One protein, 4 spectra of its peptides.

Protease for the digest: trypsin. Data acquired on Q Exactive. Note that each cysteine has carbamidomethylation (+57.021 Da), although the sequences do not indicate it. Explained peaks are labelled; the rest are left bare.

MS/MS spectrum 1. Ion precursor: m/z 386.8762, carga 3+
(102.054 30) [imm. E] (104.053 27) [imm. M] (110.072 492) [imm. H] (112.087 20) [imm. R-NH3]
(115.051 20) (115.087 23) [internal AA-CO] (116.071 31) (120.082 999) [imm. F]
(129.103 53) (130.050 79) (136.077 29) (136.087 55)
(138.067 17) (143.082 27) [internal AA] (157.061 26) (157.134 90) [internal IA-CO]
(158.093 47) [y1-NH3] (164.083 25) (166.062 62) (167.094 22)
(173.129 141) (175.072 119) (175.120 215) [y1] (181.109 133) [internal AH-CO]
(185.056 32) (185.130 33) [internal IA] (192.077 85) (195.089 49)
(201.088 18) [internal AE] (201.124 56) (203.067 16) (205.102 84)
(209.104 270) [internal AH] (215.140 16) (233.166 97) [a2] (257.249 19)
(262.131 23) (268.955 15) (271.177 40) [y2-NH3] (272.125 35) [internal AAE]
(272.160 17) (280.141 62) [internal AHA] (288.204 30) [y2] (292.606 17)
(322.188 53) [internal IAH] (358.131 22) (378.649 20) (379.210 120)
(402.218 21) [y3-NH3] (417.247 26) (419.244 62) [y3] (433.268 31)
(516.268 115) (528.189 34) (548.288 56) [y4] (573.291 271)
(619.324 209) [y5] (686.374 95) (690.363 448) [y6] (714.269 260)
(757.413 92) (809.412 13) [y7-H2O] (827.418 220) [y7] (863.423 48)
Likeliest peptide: FIAHAAEMLR (confidence 99%)

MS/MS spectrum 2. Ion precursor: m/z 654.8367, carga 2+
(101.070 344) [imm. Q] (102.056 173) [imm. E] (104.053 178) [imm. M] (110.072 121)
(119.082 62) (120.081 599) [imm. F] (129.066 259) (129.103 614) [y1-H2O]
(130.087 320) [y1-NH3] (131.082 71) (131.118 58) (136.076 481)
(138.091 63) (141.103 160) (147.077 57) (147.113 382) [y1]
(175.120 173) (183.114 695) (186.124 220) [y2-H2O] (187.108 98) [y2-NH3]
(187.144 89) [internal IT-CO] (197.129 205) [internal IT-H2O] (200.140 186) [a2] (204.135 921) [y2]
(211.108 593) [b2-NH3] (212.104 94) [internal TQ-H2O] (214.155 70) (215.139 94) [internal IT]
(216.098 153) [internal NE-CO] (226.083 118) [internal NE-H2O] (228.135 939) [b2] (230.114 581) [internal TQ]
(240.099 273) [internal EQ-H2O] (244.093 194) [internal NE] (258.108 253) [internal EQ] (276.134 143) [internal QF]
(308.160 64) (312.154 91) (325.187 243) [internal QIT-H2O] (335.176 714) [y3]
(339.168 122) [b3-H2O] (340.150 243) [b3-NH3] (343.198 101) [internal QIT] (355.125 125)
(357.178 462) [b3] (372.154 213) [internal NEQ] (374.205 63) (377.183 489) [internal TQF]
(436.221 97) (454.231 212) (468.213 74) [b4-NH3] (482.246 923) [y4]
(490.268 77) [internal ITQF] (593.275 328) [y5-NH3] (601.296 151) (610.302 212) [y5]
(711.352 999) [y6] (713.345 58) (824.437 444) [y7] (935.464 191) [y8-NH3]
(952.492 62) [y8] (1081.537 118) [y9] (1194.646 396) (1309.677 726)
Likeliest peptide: LNEQITQFMGK (confidence 99%)

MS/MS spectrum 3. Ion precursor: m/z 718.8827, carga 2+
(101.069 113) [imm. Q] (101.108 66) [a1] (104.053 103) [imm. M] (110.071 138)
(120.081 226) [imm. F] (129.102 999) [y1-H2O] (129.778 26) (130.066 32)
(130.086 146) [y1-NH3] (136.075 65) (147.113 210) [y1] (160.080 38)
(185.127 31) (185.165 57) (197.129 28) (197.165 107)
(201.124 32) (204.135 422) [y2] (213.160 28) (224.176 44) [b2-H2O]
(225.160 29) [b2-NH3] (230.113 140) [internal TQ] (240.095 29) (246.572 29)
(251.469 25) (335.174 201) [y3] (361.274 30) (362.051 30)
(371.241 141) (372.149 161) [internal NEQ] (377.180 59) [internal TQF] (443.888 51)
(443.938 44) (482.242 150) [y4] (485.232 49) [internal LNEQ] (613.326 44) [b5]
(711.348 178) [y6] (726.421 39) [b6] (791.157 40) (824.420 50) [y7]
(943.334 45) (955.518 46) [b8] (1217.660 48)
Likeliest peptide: KLNEQITQFMGK (confidence 99%)

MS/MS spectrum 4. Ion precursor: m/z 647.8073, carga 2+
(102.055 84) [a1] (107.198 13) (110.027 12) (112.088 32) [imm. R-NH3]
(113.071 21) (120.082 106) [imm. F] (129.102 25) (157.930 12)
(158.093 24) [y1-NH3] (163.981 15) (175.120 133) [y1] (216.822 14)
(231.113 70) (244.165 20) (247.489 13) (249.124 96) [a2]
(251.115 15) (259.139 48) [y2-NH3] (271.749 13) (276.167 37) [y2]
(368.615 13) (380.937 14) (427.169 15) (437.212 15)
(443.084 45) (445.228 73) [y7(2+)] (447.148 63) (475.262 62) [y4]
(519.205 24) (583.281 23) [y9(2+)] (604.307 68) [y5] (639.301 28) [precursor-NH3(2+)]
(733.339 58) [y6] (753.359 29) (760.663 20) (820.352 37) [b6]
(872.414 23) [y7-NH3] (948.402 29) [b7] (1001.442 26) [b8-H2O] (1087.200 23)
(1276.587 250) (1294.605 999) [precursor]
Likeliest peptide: EFEREEQATR (confidence 99%)

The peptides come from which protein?
SpoIIE family protein phosphatase (FUT82_07455, A0A0B7GYD6, Treponema phagedenis).

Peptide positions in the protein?
EFEREEQATR (91-100), FIAHAAEMLR (129-138), KLNEQITQFMGK (526-537), LNEQITQFMGK (527-537).

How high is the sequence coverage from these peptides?
The peptides include 32 of the 553 residues of the protein (6%).